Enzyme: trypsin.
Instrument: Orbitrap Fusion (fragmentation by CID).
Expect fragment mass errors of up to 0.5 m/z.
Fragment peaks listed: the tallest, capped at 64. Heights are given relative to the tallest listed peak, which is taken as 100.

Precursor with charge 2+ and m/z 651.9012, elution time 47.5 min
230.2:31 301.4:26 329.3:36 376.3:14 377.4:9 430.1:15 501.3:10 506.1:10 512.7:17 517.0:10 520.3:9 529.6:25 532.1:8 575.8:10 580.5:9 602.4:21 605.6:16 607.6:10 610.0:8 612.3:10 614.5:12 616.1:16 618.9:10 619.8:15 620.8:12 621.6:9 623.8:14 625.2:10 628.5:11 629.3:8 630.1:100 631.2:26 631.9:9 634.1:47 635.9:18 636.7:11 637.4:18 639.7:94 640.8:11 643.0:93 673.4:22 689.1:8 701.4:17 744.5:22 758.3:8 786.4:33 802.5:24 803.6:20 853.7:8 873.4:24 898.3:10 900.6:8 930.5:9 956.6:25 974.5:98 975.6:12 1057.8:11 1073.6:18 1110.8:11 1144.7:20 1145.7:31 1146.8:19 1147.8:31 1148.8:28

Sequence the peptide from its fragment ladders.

The neutral mass is 1301.788 Da for the 2+ precursor at m/z 651.9012.

y ions, from the C-terminus, starting at water plus a proton (19.018):
y ion 701.4: +682.4 = a gap (residues unknown)
y ion 802.5: +101.1 = T
y ion 873.4: +70.9 = A
y ion 974.5: +101.1 = T
From the last y ion up to MH+: 328.3 = V with the terminal +229.16

b ions: N-terminus first, starting mass one proton (1.007):
b1 329.3: +328.3 = V with the terminal +229.16
b2 430.1: +100.8 = T
b3 501.3: +71.2 = A
b4 602.4: +101.1 = T
b5 673.4: +71.0 = A
b6 786.4: +113.0 = L/I
b ion 956.6: +170.2 = possibly A + V, or G + L/I
MH+ - H2O - last b ion: 328.2 = a gap (residues unknown)

Reading, N- to C-terminus: [TMT6plex]-VTATAL<170.2><328.2> (unresolved stretches are given as masses). Each L may be isoleucine.

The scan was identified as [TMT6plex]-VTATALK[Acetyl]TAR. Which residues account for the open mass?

- K[Acetyl]: calculated 170.106, observed 170.2
- TAR: calculated 328.186, observed 328.2
Calculated mass 1301.787 Da; observed 1301.788 Da.

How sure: 99%
Labelled peaks:
mz,ion
701.4,y(6)
802.5,y(7)
873.4,y(8)
974.5,y(9)
329.3,b(1)
430.1,b(2)
501.3,b(3)
602.4,b(4)
673.4,b(5)
786.4,b(6)
956.6,b(7)
643.0,precursor-H2O++
975.6,y(9) isotope